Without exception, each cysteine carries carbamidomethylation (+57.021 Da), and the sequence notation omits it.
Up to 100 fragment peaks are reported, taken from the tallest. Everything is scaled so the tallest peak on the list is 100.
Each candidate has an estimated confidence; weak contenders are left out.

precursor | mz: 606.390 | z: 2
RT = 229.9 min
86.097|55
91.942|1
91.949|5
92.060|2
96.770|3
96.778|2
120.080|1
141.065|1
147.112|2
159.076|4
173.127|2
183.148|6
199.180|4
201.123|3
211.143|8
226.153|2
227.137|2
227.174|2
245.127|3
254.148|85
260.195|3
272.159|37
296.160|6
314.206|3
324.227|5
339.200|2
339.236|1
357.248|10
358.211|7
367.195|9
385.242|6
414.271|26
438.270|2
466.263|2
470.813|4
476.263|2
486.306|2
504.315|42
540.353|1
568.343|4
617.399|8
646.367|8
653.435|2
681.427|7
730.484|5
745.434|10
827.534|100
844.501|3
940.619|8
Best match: ASLLPLLPFLK
Conf.: high
PTMs: none
Chemical formula: C61H102N12O13
Bond coverage: 8 of 10
Precursor neutral mass: 1210.765 Da
Peptide ends: one end was not made by the enzyme
Residues whose order the peaks leave open: A1-S2, P8-F9
Fragment ions: 147.112 y1; 260.195 y2; 504.315 y4; 617.399 y5; 730.484 y6; 827.534 y7; 414.271 y7(2+); 940.619 y8; 470.813 y8(2+); 159.076 b2; 272.159 b3; 385.242 b4; 486.306 y4-18; 141.065 b2-18; 254.148 b3-18; 357.248 a4; 173.127 int. SL-28; 183.148 int. LP-28; 199.180 int. LL-28; 201.123 int. SL; 211.143 int. LP; 227.174 int. LL; 245.127 int. PF; 314.206 int. SLL; 324.227 int. LLP; 358.211 int. LPF; 568.343 int. PLLPF; 681.427 int. PLLPFL; 86.097 imm(L/I); 120.080 imm(F)

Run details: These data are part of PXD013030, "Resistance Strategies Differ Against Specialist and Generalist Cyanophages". Experimental condition: organism: Synechococcus; treatment: cyanophage infection. Digestion: trypsin. These are HCD spectra acquired on Q Exactive.